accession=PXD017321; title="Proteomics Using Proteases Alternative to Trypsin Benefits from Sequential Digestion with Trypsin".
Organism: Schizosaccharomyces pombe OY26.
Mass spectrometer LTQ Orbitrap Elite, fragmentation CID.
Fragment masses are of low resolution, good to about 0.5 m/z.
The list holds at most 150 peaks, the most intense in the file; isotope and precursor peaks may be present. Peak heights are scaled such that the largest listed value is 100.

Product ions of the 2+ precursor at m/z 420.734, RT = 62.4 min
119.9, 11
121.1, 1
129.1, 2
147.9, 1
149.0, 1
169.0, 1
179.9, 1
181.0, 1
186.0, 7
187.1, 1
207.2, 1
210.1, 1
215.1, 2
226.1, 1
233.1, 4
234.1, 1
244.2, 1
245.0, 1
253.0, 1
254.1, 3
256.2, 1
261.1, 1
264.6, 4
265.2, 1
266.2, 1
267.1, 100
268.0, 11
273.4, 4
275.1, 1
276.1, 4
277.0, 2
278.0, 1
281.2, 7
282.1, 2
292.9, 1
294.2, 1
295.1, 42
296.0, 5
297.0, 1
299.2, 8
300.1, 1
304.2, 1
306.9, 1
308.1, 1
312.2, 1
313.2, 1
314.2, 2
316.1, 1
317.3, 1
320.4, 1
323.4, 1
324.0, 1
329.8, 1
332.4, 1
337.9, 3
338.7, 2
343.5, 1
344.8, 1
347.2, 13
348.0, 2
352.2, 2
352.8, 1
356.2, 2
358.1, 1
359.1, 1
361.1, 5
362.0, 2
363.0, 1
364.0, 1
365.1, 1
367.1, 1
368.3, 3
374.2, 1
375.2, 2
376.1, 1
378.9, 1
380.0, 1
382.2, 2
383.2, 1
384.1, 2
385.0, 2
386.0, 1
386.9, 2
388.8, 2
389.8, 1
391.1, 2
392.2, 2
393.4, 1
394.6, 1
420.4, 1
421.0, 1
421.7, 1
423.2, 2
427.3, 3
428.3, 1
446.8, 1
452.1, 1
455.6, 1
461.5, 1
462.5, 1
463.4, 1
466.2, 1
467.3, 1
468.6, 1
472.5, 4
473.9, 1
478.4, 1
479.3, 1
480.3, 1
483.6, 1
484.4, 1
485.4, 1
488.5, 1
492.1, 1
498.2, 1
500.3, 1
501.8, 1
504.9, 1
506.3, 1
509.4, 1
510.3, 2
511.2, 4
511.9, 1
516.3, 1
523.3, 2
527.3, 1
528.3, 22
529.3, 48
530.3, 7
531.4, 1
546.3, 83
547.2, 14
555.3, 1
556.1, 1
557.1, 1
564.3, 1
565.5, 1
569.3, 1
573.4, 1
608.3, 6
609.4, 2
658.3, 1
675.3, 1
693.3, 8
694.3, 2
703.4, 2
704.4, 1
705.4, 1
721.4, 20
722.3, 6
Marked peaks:
233.1,y2
361.1,y3
546.3,y5
693.3,y6
347.2,y6++
295.1,b2
608.3,b5
721.4,b6
215.1,y2-H2O
528.3,y5-H2O
529.3,y5-NH3
267.1,a2
530.3,y5-NH3 M+1
547.2,y5 M+1
609.4,b5 M+1
694.3,y6 M+1
722.3,b6 M+1
Top candidate: FFQGKLT (confidence 99%)
Modifications: none | Chemical formula: C41H61N9O10 | Calculated mass: 839.4541 Da | Cleavages seen: 5 of 6 | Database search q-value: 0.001 | Species: Schizosaccharomyces pombe | Precursor neutral mass: 839.453 Da | Order taken from the database: Q3-G4